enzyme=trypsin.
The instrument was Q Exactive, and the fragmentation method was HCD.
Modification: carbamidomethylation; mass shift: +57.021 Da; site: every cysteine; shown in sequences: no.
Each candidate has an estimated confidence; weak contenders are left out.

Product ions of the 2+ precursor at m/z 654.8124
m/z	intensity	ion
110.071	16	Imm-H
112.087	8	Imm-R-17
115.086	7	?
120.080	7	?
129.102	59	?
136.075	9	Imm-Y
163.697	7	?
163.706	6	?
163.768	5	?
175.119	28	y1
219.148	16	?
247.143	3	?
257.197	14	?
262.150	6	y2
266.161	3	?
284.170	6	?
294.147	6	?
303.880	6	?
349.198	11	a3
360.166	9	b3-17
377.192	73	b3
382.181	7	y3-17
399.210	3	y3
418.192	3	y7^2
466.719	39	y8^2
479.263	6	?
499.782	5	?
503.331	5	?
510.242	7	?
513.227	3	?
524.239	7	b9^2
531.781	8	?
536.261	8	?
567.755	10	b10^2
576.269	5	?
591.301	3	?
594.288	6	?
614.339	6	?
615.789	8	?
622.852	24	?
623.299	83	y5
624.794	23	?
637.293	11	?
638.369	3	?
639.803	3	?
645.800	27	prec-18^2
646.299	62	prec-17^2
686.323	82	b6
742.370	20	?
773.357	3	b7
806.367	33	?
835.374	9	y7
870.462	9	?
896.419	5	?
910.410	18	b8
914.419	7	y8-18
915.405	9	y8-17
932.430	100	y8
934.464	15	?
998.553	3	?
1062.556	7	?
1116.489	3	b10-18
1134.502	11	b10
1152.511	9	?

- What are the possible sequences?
  YGRPPDSHHSR (very high, 99%)

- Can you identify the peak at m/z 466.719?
  m/z 466.719 = y8^2; the last 8 residues (PPDSHHSR), charge 2+.

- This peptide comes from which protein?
  Serine/arginine-rich splicing factor 2 (SRSF2, Q01130), residues 92 to 102.

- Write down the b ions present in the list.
  b3, b6, b7, b8, b9 and b10.

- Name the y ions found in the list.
  y1, y2, y3, y5, y7 and y8.